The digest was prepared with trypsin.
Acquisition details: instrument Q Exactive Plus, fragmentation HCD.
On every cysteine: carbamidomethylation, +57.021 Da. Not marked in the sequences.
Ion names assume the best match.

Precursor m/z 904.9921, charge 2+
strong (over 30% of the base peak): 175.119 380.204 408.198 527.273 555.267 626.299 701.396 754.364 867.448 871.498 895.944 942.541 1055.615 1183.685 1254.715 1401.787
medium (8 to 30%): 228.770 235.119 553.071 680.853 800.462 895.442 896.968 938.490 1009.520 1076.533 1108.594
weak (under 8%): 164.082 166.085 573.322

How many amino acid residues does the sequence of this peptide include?
Its length is 19 residues.

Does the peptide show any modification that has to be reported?
No, nothing to report.

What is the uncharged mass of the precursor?
Computed: 1807.970 Da. Method: (m/z − 1.00728) × 2.

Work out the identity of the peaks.
y1 = 175.119, y7 = 701.396, y8 = 800.462, y9 = 871.498, y10 = 942.541, y11 = 1055.615, y12 = 1183.685, y13 = 1254.715, y14 = 1401.787, b5 = 408.198, b6 = 555.267, b7 = 626.299, b8 = 754.364, b9 = 867.448, b10 = 938.490, b11 = 1009.520, b12 = 1108.594, a5 = 380.204, a6 = 527.273

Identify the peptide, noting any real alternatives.
AAAGHFAQIAAVGASPITR
Match probability: 99%
Alternative assignments: none close

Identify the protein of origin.
Soluble lytic murein transglycosylase SdpA (sdpA, A0A0H3C7P1), residues 358 to 376.

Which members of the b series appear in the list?
b5, b6, b7, b8, b9, b10, b11 and b12.

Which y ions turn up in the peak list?
y1, y7, y8, y9, y10, y11, y12, y13 and y14.

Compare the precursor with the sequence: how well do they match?
The calculated m/z comes out at 904.9919, for an error of +0.2 ppm.